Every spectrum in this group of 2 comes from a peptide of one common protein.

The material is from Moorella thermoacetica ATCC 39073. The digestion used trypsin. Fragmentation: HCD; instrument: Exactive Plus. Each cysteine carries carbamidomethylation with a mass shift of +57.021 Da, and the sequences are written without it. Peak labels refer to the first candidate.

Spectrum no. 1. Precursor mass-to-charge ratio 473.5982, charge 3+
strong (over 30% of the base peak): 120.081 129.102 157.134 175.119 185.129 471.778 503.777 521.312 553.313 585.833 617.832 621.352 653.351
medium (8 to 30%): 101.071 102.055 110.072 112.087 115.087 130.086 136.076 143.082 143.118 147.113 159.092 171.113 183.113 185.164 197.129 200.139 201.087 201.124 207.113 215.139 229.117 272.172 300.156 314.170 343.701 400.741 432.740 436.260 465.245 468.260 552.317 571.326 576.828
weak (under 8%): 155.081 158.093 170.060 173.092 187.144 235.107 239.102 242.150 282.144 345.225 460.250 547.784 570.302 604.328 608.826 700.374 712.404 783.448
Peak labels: 175.12 is y1; 432.74 is y7++; 468.26 is y8++; 503.78 is y9++; 553.31 is y10++; 617.83 is y11++; 653.35 is y12++; 185.13 is b2; 314.17 is b3; 158.09 is y1-NH3; 400.74 is y7-CH4SO++; 436.26 is y8-CH4SO++; 471.78 is y9-CH4SO++; 521.31 is y10-CH4SO++; 585.83 is y11-CH4SO++; 608.83 is y11-H2O++; 621.35 is y12-CH4SO++; 157.13 is a2; 242.15 is internal-VAA; 282.14 is internal-AEV-H2O; 300.16 is internal-AEV; 102.06 is immonium E; 112.09 is immonium R-NH3
Peptide: LAEVAAATM[+15.9949]TLRR (99%)

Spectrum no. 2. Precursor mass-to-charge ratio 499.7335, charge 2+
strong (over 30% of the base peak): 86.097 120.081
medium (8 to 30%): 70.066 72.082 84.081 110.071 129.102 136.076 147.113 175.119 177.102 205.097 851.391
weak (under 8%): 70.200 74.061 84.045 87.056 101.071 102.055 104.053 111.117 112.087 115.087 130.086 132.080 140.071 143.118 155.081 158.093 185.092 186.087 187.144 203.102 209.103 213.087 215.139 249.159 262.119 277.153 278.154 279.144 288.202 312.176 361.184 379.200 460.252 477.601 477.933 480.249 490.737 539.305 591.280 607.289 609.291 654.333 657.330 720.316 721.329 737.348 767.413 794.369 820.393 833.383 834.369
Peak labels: 147.11 is y1; 278.15 is y2; 379.20 is y3; 480.25 is y4; 609.29 is y5; 737.35 is y6; 794.37 is y7; 851.39 is y8; 205.10 is b2; 262.12 is b3; 129.10 is y1-H2O; 130.09 is y1-NH3; 591.28 is y5-H2O; 720.32 is y6-NH3; 833.38 is y8-H2O; 834.37 is y8-NH3; 177.10 is a2; 158.09 is internal-GQ-CO; 185.09 is internal-TT-H2O; 186.09 is internal-GQ; 203.10 is internal-TT; 74.06 is immonium T; 84.05 is immonium E-H2O; 84.08 is immonium K-NH3; 101.07 is immonium Q; 102.06 is immonium E; 104.05 is immonium M; 120.08 is immonium F
Peptide: FGGQETTMK (99%)

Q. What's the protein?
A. NADPH-dependent FMN reductase (Moth_0621, Q2RKT8).

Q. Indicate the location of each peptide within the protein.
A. FGGQETTMK (127-135), LAEVAAATMTLRR (186-198).

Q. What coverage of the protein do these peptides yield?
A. covered=22; length=201 residues; coverage=11%